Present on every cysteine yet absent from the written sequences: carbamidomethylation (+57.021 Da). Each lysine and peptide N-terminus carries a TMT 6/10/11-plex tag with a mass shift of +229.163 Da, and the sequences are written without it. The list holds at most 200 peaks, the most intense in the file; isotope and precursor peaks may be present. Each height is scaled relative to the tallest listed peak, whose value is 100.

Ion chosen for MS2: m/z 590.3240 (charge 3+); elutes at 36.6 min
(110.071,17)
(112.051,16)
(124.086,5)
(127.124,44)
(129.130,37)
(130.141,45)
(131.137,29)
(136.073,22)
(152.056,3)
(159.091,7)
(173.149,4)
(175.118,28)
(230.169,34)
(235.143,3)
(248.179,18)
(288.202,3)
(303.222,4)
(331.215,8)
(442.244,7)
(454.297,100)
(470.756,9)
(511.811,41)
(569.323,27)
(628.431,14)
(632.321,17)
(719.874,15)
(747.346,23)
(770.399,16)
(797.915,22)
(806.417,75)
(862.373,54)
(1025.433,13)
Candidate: TWDDDYVLKR
Probability: 99%
Close rivals: none
PTMs: only the fixed ones | Molecular formula: C75[13C]8H127N17[15N]2O23 | Backbone bonds with an ion: 6 of 9 | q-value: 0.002 | Protein match: E3 ubiquitin-protein ligase HECTD1 (HECTD1, Q9ULT8) | Species: Homo sapiens | Neutral mass: 1767.950 Da | Residues the ladder does not order: W2-D3, V7-K9
Labelled peaks: 127.12: reporter, 129.13: reporter, 130.14: reporter, 131.14: reporter, 136.07: imm. Y, 159.09: imm. W, 175.12: y(1), 230.17: whole tag, 303.22: a(1), 331.22: b(1), 454.30: y(5) 2+, 511.81: y(6) 2+, 569.32: y(7) 2+, 628.43: y(3)-NH3, 632.32: b(3), 719.87: y(9) 2+, 747.35: b(4), 862.37: b(5), 1025.43: b(6)

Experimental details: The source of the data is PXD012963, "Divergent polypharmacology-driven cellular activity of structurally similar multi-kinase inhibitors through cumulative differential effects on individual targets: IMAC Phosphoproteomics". Sample source (organism): Homo sapiens. The sample: strain: NCI-H1155; material: cells; health: lung cancer cell line; dose: 1 µM; time: 3 h; extract: IMAC phosphopeptide enrichment; tmt channels: DMSO vehicle, foretinib, cabozantinib (duplicates each). Protease used: trypsin. The mass spectrometer used for acquisition was Q Exactive.